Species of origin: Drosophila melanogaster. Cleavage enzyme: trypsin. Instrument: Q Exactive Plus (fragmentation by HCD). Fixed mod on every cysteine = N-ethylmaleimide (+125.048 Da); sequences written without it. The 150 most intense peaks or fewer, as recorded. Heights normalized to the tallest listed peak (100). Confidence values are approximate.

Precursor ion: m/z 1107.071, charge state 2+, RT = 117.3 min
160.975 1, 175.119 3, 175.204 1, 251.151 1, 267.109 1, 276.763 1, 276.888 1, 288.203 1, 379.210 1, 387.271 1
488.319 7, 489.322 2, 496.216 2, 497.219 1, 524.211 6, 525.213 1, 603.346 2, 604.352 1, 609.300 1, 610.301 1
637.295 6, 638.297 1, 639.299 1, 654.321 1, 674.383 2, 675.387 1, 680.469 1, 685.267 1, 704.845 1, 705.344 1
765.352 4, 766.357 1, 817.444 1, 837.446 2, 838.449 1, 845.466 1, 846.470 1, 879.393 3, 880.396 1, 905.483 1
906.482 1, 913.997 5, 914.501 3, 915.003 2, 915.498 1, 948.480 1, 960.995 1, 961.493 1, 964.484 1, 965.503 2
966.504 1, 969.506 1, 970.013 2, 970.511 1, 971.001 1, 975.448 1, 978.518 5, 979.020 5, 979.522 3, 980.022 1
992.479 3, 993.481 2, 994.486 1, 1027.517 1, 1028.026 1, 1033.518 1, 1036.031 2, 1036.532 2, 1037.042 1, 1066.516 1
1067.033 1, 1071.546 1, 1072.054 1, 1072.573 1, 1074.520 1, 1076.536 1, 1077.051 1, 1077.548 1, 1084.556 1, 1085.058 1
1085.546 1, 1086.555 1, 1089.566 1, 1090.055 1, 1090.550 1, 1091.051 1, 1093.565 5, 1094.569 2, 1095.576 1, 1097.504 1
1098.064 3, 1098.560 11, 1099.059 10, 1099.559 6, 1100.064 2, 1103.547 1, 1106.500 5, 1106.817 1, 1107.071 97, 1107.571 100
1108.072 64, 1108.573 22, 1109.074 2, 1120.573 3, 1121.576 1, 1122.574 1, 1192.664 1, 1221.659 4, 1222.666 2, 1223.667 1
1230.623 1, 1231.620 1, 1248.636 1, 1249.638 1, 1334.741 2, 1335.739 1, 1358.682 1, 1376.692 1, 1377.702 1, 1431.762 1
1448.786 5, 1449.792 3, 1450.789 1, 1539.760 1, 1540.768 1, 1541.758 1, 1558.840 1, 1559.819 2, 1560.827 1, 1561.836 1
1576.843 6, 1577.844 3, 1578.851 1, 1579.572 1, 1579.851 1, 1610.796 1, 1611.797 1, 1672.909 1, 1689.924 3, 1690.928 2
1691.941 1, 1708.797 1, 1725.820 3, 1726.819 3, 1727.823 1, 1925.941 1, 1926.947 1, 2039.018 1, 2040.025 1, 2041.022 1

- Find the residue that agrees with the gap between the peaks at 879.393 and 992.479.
  The observed gap, 113.086, agrees with the residue mass of leucine or isoleucine (L/I), 113.084.

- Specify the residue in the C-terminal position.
  R (arginine).

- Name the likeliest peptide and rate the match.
  AADEHLQNLKQQYADTVLR
Estimated confidence: 99%
Other contenders: -

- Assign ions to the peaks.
  175.119 -> y1 +R | 288.203 -> y2 +L | 387.271 -> y3 +V | 488.319 -> y4 +T | 603.346 -> y5 +D | 674.383 -> y6 +A | 837.446 -> y7 +Y | 965.503 -> y8 +Q | 1093.565 -> y9 +Q | 1221.659 -> y10 +K | 1334.741 -> y11 +L | 1448.786 -> y12 +N | 1576.843 -> y13 +Q | 1689.924 -> y14 +L | 845.466 -> y14++ | 913.997 -> y15++ +H | 978.518 -> y16++ +E | 1036.031 -> y17++ +D | 1071.546 -> y18++ +A | 524.211 -> b5 | 637.295 -> b6 +L | 765.352 -> b7 +Q | 879.393 -> b8 +N | 992.479 -> b9 +L | 1120.573 -> b10 +K | 1248.636 -> b11 +Q | 1376.692 -> b12 +Q | 1539.760 -> b13 +Y | 1610.796 -> b14 +A | 1725.820 -> b15 +D | 1925.941 -> b17 +TV | 2039.018 -> b18 +L | 948.480 -> y8-NH3 | 1076.536 -> y9-NH3 | 1431.762 -> y12-NH3 | 1558.840 -> y13-H2O | 1559.819 -> y13-NH3 | 1672.909 -> y14-NH3 | 905.483 -> y15-NH3++ | 969.506 -> y16-H2O++ | 970.013 -> y16-NH3++ | 1027.517 -> y17-NH3++ | 975.448 -> b9-NH3 | 1103.547 -> b10-NH3 | 1230.623 -> b11-H2O | 1358.682 -> b12-H2O | 1708.797 -> b15-NH3 | 496.216 -> a5 | 609.300 -> a6 | 964.484 -> a9 | 1098.064 -> precursor-H2O++ | 1098.560 -> precursor-NH3++ | 1107.071 -> precursor++ | 251.151 -> int HL | 267.109 -> int EH | 379.210 -> int HLQ | 489.322 -> y4 iso1 | 497.219 -> a5 iso1 | 525.213 -> b5 iso1 | 604.352 -> y5 iso1 | 610.301 -> a6 iso1 | 638.297 -> b6 iso1 | 639.299 -> b6 iso2 | 675.387 -> y6 iso1 | 766.357 -> b7 iso1 | 838.449 -> y7 iso1 | 880.396 -> b8 iso1 | 914.501 -> y15++ iso1 | 915.003 -> y15++ iso2 | 915.498 -> y15++ iso3 | 966.504 -> y8 iso1 | 970.511 -> y16-NH3++ iso1 | 979.020 -> y16++ iso1 | 979.522 -> y16++ iso2 | 980.022 -> y16++ iso3 | 993.481 -> b9 iso1 | 994.486 -> b9 iso2 | 1028.026 -> y17-NH3++ iso1 | 1036.532 -> y17++ iso1 | 1037.042 -> y17++ iso2 | 1072.054 -> y18++ iso1 | 1077.548 -> y9-NH3 iso1 | 1094.569 -> y9 iso1 | 1095.576 -> y9 iso2 | 1099.059 -> precursor-NH3++ iso1 | 1099.559 -> precursor-NH3++ iso2 | 1100.064 -> precursor-NH3++ iso3 | 1107.571 -> precursor++ iso1 | 1108.072 -> precursor++ iso2 | 1108.573 -> precursor++ iso3 | 1121.576 -> b10 iso1 | 1122.574 -> b10 iso2 | 1222.666 -> y10 iso1 | 1223.667 -> y10 iso2 | 1231.620 -> b11-H2O iso1 | 1249.638 -> b11 iso1 | 1335.739 -> y11 iso1 | 1377.702 -> b12 iso1 | 1449.792 -> y12 iso1 | 1450.789 -> y12 iso2 | 1540.768 -> b13 iso1 | 1541.758 -> b13 iso2 | 1560.827 -> y13-NH3 iso1 | 1561.836 -> y13-NH3 iso2 | 1577.844 -> y13 iso1 | 1578.851 -> y13 iso2 | 1579.851 -> y13 iso3 | 1611.797 -> b14 iso1 | 1690.928 -> y14 iso1 | 1691.941 -> y14 iso2 | 1726.819 -> b15 iso1 | 1727.823 -> b15 iso2 | 1926.947 -> b17 iso1 | 2040.025 -> b18 iso1 | 2041.022 -> b18 iso2